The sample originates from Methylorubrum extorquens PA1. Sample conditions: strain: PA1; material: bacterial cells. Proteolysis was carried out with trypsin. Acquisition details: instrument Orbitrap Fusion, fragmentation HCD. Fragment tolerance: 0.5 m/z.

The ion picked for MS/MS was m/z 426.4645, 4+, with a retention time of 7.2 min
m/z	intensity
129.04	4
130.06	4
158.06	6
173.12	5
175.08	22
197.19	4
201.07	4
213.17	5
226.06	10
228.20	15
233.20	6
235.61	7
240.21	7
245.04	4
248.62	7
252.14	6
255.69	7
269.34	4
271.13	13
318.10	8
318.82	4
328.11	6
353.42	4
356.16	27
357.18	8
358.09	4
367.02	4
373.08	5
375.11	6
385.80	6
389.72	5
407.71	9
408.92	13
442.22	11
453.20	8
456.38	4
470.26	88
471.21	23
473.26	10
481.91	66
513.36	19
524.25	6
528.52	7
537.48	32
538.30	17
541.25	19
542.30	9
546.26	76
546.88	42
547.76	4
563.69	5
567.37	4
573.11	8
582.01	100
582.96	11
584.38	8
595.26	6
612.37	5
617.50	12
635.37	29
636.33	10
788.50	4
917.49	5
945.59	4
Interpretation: RAQNAAENGRPYAER (0.99)
Formula: C69H111N27O24 | Theoretical neutral mass: 1701.8295 Da | Error: -0.4 ppm | Intensity explained: 72% | Backbone bonds with an ion: 10 of 14 | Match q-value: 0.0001 | Observed mass: 1701.829 Da | Order not shown by the fragments: R1-A2, N8-R10, A13-E14
Explained peaks: a1 (129.04) | y1-NH3 (158.06) | y1 (175.08) | b2 (228.20) | b4(2+) (235.61) | b5(2+) (271.13) | y5(2+) (318.10) | b3 (356.16) | y3 (375.11) | a4 (442.22) | b4-NH3 (453.20) | b4 (470.26) | b4 13C (471.21) | y8(2+) (481.91) | a5 (513.36) | b5-NH3 (524.25) | y9-H2O(2+) (537.48) | y4 (538.30) | b5 (541.25) | b5 13C (542.30) | y9(2+) (546.26) | y10(2+) (582.01) | a6 (584.38) | b6-NH3 (595.26) | b6 (612.37) | y11(2+) (617.50) | y5 (635.37) | y5 13C (636.33)